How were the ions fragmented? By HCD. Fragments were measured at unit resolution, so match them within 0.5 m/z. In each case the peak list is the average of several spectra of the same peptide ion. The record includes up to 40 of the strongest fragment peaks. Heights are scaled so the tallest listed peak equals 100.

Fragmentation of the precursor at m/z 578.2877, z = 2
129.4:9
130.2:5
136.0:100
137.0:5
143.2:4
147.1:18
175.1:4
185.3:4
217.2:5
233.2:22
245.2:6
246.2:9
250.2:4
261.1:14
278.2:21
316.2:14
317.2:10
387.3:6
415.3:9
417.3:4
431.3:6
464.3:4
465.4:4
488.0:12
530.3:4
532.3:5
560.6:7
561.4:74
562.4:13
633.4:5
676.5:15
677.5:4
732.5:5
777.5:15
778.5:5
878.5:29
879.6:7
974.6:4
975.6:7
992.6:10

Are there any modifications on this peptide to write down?
The answer is no.

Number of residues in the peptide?
Its length is 10 residues.

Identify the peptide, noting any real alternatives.
YNTTDPFAVK - 99%

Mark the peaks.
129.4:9 unknown
130.2:5 unknown
136.0:100 unknown
137.0:5 unknown
143.2:4 unknown
147.1:18 y1
175.1:4 unknown
185.3:4 unknown
217.2:5 unknown
233.2:22 unknown
245.2:6 unknown
246.2:9 y2
250.2:4 a2
261.1:14 b2-17
278.2:21 b2
316.2:14 unknown
317.2:10 unknown
387.3:6 unknown
415.3:9 unknown
417.3:4 unknown
431.3:6 unknown
464.3:4 y4
465.4:4 unknown
488.0:12 y9-18^2
530.3:4 unknown
532.3:5 unknown
560.6:7 unknown
561.4:74 y5
562.4:13 y5 isotope
633.4:5 unknown
676.5:15 y6
677.5:4 y6 isotope
732.5:5 unknown
777.5:15 y7
778.5:5 y7 isotope
878.5:29 y8
879.6:7 y8 isotope
974.6:4 y9-18
975.6:7 y9-17
992.6:10 y9

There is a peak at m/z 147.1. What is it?
The ion observed at m/z 147.1 is y1. It represents the last residue (K), charge 1+.

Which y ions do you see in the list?
y1, y2, y4, y5, y6, y7, y8 and y9.